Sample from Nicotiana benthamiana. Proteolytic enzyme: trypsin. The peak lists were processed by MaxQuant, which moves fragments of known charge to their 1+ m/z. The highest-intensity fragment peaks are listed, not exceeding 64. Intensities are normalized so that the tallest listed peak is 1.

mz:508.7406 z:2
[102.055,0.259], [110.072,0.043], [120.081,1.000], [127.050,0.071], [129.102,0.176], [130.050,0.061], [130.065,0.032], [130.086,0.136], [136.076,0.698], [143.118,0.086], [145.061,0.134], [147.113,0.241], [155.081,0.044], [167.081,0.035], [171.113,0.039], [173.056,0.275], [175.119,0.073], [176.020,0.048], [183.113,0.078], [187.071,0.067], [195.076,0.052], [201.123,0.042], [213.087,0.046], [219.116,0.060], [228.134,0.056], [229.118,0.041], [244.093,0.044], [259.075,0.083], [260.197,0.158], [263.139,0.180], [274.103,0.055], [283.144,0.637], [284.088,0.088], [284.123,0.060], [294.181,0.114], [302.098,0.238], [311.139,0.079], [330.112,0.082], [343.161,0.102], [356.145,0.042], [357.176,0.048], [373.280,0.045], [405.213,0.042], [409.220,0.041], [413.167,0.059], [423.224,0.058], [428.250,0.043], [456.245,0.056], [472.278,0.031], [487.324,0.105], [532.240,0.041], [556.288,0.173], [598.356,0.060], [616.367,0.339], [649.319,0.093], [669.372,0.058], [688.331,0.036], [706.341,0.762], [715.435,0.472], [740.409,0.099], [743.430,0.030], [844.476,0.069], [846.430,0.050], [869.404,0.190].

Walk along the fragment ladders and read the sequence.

Taking the precursor at m/z 508.7406 with its charge of 2+, we get a neutral mass of 1015.467 Da.

y ladder, read from the C-terminal end, beginning with water plus a proton (19.018):
y1 147.113: +128.095 = K
y2 294.181: +147.068 = F
y3 423.224: +129.043 = E
y5 649.319: +226.095 = a gap that could be E + P
y6 706.341: +57.022 = G
y7 869.404: +163.063 = Y
Whole peptide (MH+) minus the last y ion: 147.07 = F

Together the steps give FYG(226.095 Da)EFK, with each open stretch written as its mass.

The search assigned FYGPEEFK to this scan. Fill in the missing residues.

- PE: calculated 226.095, observed 226.095
Whole peptide: calculated 1015.465 Da, measured 1015.467.

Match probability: 99%
Explained peaks: 147.113 -> y1, 294.181 -> y2, 423.224 -> y3, 649.319 -> y5, 706.341 -> y6, 869.404 -> y7, 311.139 -> b2, 129.102 -> y1-H2O, 130.086 -> y1-NH3, 405.213 -> y3-H2O, 688.331 -> y6-H2O, 283.144 -> a2, 155.081 -> int. GP, 284.123 -> int. GPE, 356.145 -> int. PEE, 413.167 -> int. GPEE, 102.055 -> E immonium, 120.081 -> F immonium, 136.076 -> Y immonium